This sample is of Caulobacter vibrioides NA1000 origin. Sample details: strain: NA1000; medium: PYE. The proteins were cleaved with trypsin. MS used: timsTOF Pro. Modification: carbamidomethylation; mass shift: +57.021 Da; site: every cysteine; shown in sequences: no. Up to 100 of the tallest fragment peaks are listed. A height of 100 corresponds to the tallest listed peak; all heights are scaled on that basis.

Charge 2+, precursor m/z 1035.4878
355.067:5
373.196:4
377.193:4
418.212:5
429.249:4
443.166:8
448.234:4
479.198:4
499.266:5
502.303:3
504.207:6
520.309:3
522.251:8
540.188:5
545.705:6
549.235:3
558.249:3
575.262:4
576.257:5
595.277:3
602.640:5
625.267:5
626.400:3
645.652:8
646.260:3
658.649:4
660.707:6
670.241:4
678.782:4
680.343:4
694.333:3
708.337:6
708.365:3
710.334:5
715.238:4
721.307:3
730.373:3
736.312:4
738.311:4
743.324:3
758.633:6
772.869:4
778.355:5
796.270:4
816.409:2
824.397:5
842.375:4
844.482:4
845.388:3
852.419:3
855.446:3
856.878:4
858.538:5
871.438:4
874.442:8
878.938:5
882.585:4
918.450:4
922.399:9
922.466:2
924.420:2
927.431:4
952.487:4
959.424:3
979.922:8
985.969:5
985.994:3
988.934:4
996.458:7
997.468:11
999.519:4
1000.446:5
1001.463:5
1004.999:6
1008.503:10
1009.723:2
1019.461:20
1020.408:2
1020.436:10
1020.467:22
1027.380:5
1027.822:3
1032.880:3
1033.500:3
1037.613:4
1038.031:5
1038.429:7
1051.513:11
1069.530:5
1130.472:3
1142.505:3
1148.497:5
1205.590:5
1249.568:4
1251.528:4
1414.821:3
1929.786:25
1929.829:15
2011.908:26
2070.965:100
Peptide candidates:
#1 LIASYCLTEPGSGSDAAAMR, 90%
Modified residues: only the fixed ones; Calculated mass: 2068.9558 Da; Bond coverage: 9 of 19; Precursor neutral mass: 2068.961 Da
Explained peaks: y3+ = 377.19; y4+ = 448.23; y13++ = 625.27; a6+ = 680.34; b6+ = 708.34; y8+ = 778.36; y10+ = 922.40; b8+ = 922.47; y11-H2O+ = 1001.46; y11+ = 1019.46; y11+ isotope = 1020.47; b9-H2O+ = 1033.50; b9+ = 1051.51; y12-H2O+ = 1130.47; y12+ = 1148.50; b11+ = 1205.59; y13+ = 1249.57